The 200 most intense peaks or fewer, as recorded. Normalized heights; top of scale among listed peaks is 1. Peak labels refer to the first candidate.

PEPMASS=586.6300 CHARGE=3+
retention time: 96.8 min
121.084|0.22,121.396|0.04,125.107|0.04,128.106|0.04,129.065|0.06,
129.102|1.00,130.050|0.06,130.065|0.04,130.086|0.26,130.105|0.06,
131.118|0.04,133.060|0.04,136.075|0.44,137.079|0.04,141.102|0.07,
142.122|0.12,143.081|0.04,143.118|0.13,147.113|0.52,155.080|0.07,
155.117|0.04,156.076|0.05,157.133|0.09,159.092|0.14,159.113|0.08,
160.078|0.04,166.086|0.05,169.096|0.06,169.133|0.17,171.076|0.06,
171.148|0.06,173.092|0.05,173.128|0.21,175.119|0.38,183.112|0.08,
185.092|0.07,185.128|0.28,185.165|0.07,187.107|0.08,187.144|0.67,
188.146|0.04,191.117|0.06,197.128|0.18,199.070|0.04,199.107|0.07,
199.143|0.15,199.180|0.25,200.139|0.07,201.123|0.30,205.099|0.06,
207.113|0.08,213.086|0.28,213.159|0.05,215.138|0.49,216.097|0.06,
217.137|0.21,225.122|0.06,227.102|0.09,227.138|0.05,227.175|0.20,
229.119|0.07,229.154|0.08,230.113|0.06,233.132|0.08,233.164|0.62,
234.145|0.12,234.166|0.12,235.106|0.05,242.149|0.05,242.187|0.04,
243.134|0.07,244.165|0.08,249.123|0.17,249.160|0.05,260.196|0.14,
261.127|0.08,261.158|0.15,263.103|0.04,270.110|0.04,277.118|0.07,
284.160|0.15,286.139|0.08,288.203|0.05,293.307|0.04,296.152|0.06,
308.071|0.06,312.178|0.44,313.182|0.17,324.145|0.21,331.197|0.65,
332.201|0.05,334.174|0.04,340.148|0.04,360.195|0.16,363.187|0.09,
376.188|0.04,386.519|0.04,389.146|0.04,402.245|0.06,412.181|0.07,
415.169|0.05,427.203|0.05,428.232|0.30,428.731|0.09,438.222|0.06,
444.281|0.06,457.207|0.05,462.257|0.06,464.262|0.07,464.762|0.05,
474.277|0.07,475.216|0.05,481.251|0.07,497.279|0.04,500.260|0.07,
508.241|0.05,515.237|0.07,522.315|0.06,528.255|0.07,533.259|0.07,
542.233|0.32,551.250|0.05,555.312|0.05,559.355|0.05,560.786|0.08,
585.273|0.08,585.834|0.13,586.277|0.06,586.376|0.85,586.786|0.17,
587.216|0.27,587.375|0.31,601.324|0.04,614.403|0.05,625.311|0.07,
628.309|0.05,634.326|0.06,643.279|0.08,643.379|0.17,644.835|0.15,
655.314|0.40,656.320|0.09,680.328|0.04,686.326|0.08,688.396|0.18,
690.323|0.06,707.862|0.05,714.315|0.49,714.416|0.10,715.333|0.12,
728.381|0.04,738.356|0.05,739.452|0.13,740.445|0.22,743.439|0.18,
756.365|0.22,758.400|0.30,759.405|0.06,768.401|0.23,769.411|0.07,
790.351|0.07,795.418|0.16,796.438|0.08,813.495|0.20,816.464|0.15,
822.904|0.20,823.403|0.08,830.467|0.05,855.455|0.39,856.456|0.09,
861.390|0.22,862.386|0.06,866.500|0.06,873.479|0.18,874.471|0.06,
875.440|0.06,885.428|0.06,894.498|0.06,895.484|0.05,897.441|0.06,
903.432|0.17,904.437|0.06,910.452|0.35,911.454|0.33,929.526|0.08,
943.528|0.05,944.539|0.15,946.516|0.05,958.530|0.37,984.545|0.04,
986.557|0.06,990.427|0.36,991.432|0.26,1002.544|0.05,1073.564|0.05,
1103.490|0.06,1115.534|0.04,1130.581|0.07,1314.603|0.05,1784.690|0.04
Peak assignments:
147.113	y1
234.145	y2
331.197	y3
444.281	y4
643.379	y6
758.400	y7
855.455	y8
428.232	y8^2
1073.564	y10
1130.581	y11
634.326	y12^2
707.862	y13^2
822.904	y15^2
215.138	b2
628.309	b5
756.365	b7
903.432	b8
1314.603	b12
129.102	y1-H2O
130.086	y1-NH3
555.312	y5-NH3
197.128	b2-H2O
738.356	b7-H2O
885.428	b8-H2O
187.144	a2
875.440	a8
412.181	int PDAQ
188.146	a2 isotope
332.201	y3 isotope
428.731	y8^2 isotope
759.405	y7 isotope
823.403	y15^2 isotope
856.456	y8 isotope
904.437	b8 isotope
Peptide call: LTEFHGAFPDAQLPSK (prob. 99%)
Formula: C81H120N20O24
Monoisotopic mass: 1756.8784 Da
Organism: Homo sapiens
Neutral mass: 1756.868 Da
Stretches of unproven order: A11-Q12

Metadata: Taxonomy: Homo sapiens. Sample details: material: cultured cells; medium: RPMI 1640 with 10% fetal calf serum. The peptides come from proteins digested with trypsin. Precursors were fragmented using HCD.